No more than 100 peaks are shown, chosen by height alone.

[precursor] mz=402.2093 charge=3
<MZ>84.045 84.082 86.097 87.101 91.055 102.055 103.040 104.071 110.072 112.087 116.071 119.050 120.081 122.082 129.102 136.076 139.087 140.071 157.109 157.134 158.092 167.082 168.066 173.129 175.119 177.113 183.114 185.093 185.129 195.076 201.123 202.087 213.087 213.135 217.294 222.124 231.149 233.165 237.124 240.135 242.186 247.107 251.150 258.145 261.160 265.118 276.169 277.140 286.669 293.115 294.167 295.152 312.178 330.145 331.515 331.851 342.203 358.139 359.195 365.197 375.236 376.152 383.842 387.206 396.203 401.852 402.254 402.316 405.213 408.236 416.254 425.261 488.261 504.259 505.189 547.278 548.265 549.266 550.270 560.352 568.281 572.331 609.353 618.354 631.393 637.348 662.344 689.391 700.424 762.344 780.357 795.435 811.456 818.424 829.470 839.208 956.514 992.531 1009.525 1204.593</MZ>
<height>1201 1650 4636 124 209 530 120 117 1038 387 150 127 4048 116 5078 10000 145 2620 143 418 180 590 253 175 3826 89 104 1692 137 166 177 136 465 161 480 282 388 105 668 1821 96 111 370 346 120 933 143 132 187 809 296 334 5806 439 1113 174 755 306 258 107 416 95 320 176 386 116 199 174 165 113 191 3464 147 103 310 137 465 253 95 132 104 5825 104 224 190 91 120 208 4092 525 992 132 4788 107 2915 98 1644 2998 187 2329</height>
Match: [-17.0265]-QTYEKFLHR
P(correct): 99%
Also possible: none
Modifications: cyclisation to pyroglutamate on the N-terminus
Monoisotopic mass: 1203.6037 Da
Bond coverage: 8 of 8
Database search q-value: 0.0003
Source protein: Unconventional myosin-Id (MYO1D, O94832)
Species: Homo sapiens
Ion assignments: immonium Y at 136.076, y4 at 572.331, y2 at 312.178, y6-H2O at 811.456, immonium L/I at 86.097, y5 at 700.424, immonium F at 120.081, y1 at 175.119, y3 at 425.261, y7 at 992.531, y6 at 829.470, internal EK-H2O at 240.135, a2 at 185.093, immonium K-NH3 at 84.082, a1 at 84.045, y7³⁺ at 331.515, immonium H at 110.072, b6 at 780.357, internal TY at 265.118, internal YE at 293.115, y5-NH3²⁺ at 342.203, internal TY-CO at 237.124, immonium E at 102.055, b6-H2O at 762.344, b2 at 213.087, immonium R-NH3 at 112.087, p-H2O³⁺ at 396.203, internal LH at 251.150, internal EK at 258.145, y2-NH3 at 295.152, b4 at 505.189, b3-H2O at 358.139, y2-H2O at 294.167, y4²⁺ at 286.669, y1-NH3 at 158.092, internal EKF-H2O at 387.206, y7³⁺ 13C at 331.851, b2-H2O at 195.076, internal EKF at 405.213, y3²⁺ at 213.135, y7-NH3²⁺ at 488.261, y1-H2O at 157.109, internal KF at 276.169, immonium L/I 13C at 87.101, internal FL at 261.160, y3-NH3 at 408.236, internal TY-H2O at 247.107, y8³⁺ at 365.197, internal FL-CO at 233.165, internal YEKF at 568.281, b3 at 376.152

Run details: Sample: Homo sapiens. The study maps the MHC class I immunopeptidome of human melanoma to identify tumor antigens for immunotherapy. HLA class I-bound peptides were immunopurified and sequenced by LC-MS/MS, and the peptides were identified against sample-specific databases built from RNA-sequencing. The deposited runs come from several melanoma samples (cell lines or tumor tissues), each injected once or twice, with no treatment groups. Experimental condition: extract: MHC class I immunoprecipitated peptides. These peptides were analyzed without prior protease digestion. Acquisition instrument: orbitrap.